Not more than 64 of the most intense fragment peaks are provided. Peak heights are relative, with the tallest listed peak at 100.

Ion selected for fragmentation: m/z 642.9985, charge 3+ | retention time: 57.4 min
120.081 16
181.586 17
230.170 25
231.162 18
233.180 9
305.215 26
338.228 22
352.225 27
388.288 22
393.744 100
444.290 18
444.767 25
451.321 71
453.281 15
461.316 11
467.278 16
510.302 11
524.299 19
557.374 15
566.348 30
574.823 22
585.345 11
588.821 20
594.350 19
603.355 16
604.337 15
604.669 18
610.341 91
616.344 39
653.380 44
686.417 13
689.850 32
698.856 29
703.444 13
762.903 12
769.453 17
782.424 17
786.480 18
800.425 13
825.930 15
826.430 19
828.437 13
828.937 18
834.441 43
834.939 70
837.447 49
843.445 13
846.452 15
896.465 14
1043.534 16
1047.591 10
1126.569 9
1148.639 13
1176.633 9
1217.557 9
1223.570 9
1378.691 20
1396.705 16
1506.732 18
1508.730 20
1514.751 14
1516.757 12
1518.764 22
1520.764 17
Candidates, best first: {"[TMTpro]-RLET[Phospho]FNESDK[TMTpro]": "99%"}
Formula: C68[13C]14H134N17[15N]4O29P
Calculated monoisotopic mass: 1925.9745 Da
Measured neutral mass: 1925.974 Da
Fragment matches:
120.081  F immonium
231.162  b_1++
305.215  intact tag
352.225  b_3++
393.744  b_4-H3PO4++
451.321  y_1+
461.316  b_1+
467.278  b_5-H3PO4++
524.299  b_6-H3PO4++
557.374  b_2-NH3+
566.348  y_2+
588.821  b_7-H3PO4++
610.341  precursor-H3PO4+++
653.380  y_3+
686.417  b_3-NH3+
689.850  b_9-H3PO4++
703.444  b_3+
782.424  y_4+
786.480  b_4-H3PO4+
896.465  y_5+
1043.534  y_6+
1047.591  b_6-H3PO4+
1126.569  y_7-H3PO4+
1176.633  b_7-H3PO4+
1378.691  b_9-H3PO4+

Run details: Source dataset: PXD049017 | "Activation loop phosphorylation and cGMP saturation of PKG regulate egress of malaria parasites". Sample source (organism): Plasmodium falciparum 3D7. Experimental condition: strain: 3D7; material: schizonts; treatment: compound 2 for 2 h then washout for 15 min; extract: phosphopeptides (SMOAC TiO2 and Fe-NTA), high pH reversed-phase fraction; tmt mix: PKG-GFP control, pkg T695A and pkg T695E lines (rapamycin treated), 3 biological x 2 technical replicates; fraction: 4. The protein sample was treated with trypsin for digestion. The fragmentation method was HCD, and the measurements were made on Orbitrap Eclipse.